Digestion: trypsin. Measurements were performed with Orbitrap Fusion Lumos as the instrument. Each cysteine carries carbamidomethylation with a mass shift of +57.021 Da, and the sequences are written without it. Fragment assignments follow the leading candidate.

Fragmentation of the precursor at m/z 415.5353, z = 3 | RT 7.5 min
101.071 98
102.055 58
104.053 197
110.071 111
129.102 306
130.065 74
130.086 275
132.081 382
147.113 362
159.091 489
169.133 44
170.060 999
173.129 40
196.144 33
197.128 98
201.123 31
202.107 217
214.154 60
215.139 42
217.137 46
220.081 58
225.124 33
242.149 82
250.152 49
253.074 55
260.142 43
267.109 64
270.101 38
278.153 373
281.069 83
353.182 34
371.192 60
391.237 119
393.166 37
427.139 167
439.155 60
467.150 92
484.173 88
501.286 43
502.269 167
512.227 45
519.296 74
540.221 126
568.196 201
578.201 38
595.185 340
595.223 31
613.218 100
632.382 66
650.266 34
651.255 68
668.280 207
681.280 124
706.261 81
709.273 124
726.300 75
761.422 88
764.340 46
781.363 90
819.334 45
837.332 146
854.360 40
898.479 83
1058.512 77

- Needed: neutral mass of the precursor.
  A neutral mass of 1243.584 Da follows from (m/z − 1.00728) × 3.

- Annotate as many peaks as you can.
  [(101.071, "immonium Q"), (102.055, "immonium E"), (104.053, "immonium M"), (110.071, "immonium H"), (129.102, "y1-H2O"), (130.086, "y1-NH3"), (147.113, "y1"), (159.091, "immonium W"), (260.142, "y2-H2O"), (278.153, "y2"), (353.182, "EIQ-H2O internal"), (371.192, "EIQ internal"), (391.237, "y3"), (427.139, "CHE internal"), (484.173, "b3"), (501.286, "y4-H2O"), (502.269, "y4-NH3"), (519.296, "y4"), (540.221, "CHEI internal"), (613.218, "b4"), (632.382, "y5"), (726.300, "b5"), (761.422, "y6"), (837.332, "b6-NH3"), (854.360, "b6"), (898.479, "y7"), (1058.512, "y8")]

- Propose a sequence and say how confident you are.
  {"WCHEIQIMK": 0.99}

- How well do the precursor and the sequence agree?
  -0.1 ppm, based on a calculated m/z of 415.5353.